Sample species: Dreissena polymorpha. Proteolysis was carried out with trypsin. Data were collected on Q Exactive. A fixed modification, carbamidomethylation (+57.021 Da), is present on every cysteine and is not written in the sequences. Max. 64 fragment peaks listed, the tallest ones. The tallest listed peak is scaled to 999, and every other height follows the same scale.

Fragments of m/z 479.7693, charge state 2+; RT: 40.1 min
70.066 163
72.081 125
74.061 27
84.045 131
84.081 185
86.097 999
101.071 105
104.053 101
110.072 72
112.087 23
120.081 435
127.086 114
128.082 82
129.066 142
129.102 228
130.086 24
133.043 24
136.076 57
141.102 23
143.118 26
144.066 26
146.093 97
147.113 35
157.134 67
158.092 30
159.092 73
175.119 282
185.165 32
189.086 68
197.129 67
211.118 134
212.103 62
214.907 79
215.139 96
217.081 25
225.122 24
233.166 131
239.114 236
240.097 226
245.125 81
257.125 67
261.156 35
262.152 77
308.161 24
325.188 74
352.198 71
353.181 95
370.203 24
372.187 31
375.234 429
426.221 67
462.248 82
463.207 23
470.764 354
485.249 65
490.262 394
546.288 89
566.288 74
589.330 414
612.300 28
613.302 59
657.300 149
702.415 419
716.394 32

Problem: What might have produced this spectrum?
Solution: QQIVDLSR [99%]

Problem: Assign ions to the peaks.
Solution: {"72.081": "V immonium", "84.045": "Q-17 immonium", "86.097": "L/I immonium", "101.071": "a1", "112.087": "R-17 immonium", "158.092": "y1-17", "175.119": "y1", "239.114": "b2-18", "240.097": "b2-17", "245.125": "y2-17", "257.125": "b2", "262.152": "y2", "352.198": "b3-18", "353.181": "b3-17", "375.234": "y3", "470.764": "precursor-18^2+", "490.262": "y4", "566.288": "b5-18", "589.330": "y5", "702.415": "y6"}